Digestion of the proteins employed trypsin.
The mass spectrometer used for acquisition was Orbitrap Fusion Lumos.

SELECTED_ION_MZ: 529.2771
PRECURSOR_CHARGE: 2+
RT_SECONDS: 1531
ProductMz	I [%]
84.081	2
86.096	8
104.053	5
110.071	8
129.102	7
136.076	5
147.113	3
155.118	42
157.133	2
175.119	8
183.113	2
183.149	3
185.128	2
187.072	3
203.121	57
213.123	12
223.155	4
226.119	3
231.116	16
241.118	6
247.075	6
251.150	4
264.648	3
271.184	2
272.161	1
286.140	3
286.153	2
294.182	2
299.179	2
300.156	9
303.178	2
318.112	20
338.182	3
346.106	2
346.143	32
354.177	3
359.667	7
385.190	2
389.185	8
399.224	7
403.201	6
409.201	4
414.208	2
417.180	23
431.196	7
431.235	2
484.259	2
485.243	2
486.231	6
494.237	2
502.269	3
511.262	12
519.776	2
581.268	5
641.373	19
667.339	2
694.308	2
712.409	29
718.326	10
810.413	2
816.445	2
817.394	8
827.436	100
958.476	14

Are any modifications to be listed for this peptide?
Nope.

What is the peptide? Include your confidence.
VMDAIPQQR (almost certain)

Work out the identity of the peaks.
827.436 is y7+; 203.121 is a2+; 346.143 is b3+; 712.409 is y6+; 417.180 is b4+; 318.112 is internal MDA; 641.373 is y5+; 231.116 is b2+; 958.476 is y8+; 511.262 is y4-NH3+; 300.156 is internal DAI; 389.185 is a4+; 175.119 is y1+; 86.096 is imm(L/I); 431.196 is internal MDAI; 247.075 is internal MD; 104.053 is imm(M); 187.072 is internal DA; 264.648 is y4++; 226.119 is internal PQ; 354.177 is internal PQQ; 185.128 is internal AI; 431.235 is y3+; 414.208 is y3-NH3+; 303.178 is y2+; 810.413 is y7-NH3+; 286.153 is y2-NH3+; 157.133 is internal AI-CO